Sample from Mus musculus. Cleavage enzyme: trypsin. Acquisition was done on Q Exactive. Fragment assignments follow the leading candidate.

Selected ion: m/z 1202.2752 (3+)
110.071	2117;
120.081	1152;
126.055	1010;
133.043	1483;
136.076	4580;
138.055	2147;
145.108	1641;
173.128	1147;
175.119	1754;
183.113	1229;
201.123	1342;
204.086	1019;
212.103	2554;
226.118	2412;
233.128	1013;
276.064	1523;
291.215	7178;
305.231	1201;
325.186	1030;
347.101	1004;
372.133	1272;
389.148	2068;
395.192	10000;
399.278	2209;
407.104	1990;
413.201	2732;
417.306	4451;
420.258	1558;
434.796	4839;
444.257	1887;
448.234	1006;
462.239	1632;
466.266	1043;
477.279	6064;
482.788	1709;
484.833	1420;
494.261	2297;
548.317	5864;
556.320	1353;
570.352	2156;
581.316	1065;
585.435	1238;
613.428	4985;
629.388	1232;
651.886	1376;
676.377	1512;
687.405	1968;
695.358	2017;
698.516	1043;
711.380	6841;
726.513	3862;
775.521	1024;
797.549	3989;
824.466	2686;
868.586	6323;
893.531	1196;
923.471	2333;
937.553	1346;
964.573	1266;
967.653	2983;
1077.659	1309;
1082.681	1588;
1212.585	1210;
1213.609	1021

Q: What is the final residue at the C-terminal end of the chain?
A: Lysine, K.

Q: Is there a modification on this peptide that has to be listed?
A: Yes, specifically an iTRAQ 4-plex tag on the N-terminus, an iTRAQ 4-plex tag on K1, deamidation on N8, carbamidomethylation on C16, carbamidomethylation on C22 and an iTRAQ 4-plex tag on K30.

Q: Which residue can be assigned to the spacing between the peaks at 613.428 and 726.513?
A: The spacing comes out at 113.085. That corresponds to leucine or isoleucine (L/I), residue mass 113.084.

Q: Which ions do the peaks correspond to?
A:
  291.215 y1 +K[+144.1021]
  420.258 y2 +E
  477.279 y3 +G
  548.317 y4 +A
  711.380 y5 +Y
  824.466 y6 +I
  937.553 y7 +I
  417.306 b1 +[+144.1021]-K[+144.1021]
  613.428 b3 +PV
  726.513 b4 +I
  797.549 b5 +A
  399.278 b5++
  868.586 b6 +A
  434.796 b6++
  967.653 b7 +V
  1082.681 b8 +N[+0.9840]
  570.352 b9++ +G
  651.886 b10++ +Y
  687.405 b11++ +A
  585.435 a3
  698.516 a4
  276.064 int C[+57.0215]D
  347.101 int GC[+57.0215]E
  389.148 int C[+57.0215]DI
  407.104 int MC[+57.0215]D
  133.043 Imm-C(cam)
  136.076 Imm-Y
  145.108 intact tag

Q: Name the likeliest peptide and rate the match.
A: [+144.1021]-K[+144.1021]PVIAAVN[+0.9840]GYALGGGC[+57.0215]ELAMMC[+57.0215]DIIYAGEK[+144.1021]
ID confidence: very strong, 99%

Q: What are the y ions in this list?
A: y1, y2, y3, y4, y5, y6 and y7.

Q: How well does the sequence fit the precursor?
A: From the calculated m/z, 1202.2798, an error of -3.8 ppm follows.

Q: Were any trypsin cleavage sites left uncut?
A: No site was missed.